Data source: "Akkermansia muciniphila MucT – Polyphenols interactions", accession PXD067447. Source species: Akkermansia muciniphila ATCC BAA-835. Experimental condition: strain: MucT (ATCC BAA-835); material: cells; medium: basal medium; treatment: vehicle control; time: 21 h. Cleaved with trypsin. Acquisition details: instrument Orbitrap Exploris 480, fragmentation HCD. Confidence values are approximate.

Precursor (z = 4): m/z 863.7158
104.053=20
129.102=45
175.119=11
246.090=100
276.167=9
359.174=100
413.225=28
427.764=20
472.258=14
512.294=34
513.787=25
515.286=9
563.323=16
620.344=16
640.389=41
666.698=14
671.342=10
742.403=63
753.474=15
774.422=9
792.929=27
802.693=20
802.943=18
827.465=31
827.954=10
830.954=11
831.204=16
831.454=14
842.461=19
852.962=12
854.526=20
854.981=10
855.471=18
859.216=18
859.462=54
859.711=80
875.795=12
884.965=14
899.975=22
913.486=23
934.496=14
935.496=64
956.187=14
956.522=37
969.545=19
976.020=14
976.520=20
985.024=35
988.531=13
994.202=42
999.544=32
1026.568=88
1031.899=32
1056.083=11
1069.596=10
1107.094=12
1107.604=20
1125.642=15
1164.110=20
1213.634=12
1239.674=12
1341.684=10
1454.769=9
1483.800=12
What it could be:
1) MNIINKIEQEQLKADVTPFNVGDTIKVHTR | 99%
PTMs: none
Calculated mass: 3450.8293 Da
Cleavages seen: 27 of 29
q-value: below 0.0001
Source protein: Large ribosomal subunit protein bL19 (rplS, B2UM93)
Protein positions: 1-30
Species: Akkermansia muciniphila
Neutral mass: 3450.834 Da
Residues whose order the peaks leave open: Q9-E10, P18-F19
Matched peaks:
104.053  immonium M
175.119  y_1
246.090  b_2
276.167  y_2
359.174  b_3
413.225  y_3
427.764  y_7++
472.258  b_4
512.294  y_4
513.787  y_9++
563.323  y_10++
620.344  y_11++
640.389  y_5
666.698  y_18+++
671.342  b_11++
742.403  y_13++
753.474  y_6
792.929  y_14++
830.954  y_29++++
831.204  y_29++++ M+1
831.454  y_29++++ M+2
842.461  y_15++
854.526  y_7
859.216  prec-H2O++++
859.462  prec-NH3++++
859.711  prec-NH3++++ M+1
875.795  y_23+++
884.965  b_15++
899.975  y_16++
913.486  y_24+++
934.496  b_16++
935.496  y_17++
956.187  y_25+++
956.522  b_8
969.545  y_8
976.020  b_17-H2O++
976.520  b_17-NH3++
985.024  b_17++
994.202  y_26+++
999.544  y_18++
1026.568  y_9
1031.899  y_27+++
1056.083  y_19++
1069.596  y_28+++
1107.094  b_19++
1107.604  y_29+++
1125.642  y_10
1164.110  b_20++
1213.634  b_10
1239.674  y_11
1341.684  b_11
1454.769  b_12
1483.800  y_13